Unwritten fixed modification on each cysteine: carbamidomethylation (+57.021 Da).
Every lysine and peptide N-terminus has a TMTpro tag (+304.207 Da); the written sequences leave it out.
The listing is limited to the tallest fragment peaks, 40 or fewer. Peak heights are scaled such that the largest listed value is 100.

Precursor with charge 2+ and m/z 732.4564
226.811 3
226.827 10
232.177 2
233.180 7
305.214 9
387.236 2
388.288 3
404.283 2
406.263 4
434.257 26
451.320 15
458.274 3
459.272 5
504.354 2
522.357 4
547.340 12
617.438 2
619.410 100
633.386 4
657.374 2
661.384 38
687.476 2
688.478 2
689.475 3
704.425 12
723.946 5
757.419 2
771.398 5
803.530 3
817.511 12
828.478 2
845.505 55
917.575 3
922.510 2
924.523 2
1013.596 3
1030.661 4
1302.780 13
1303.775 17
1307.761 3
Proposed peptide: ELNAIPAK
Reliability: 99%
Calculated mass: 1462.9005 Da
Precursor mass error: -1.5 ppm
Bond coverage: 6 of 7
Neutral mass: 1462.898 Da
Order not fixed by the main ion series: A4-I5
Assignments:
226.811 3 ?
226.827 10 ?
232.177 2 ?
233.180 7 ?
305.214 9 intact tag
387.236 2 ?
388.288 3 ?
404.283 2 ?
406.263 4 a1
434.257 26 b1
451.320 15 y1
458.274 3 ?
459.272 5 ?
504.354 2 ?
522.357 4 y2
547.340 12 b2
617.438 2 ?
619.410 100 y3
633.386 4 a3
657.374 2 ?
661.384 38 b3
687.476 2 ?
688.478 2 ?
689.475 3 ?
704.425 12 ?
723.946 5 p-NH3(2+)
757.419 2 ?
771.398 5 ?
803.530 3 y5
817.511 12 a5
828.478 2 b5-NH3
845.505 55 b5
917.575 3 y6
922.510 2 ?
924.523 2 ?
1013.596 3 b7
1030.661 4 y7
1302.780 13 ?
1303.775 17 ?
1307.761 3 ?

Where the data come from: Digestion of the proteins employed trypsin. MS instrument: Orbitrap Fusion Lumos.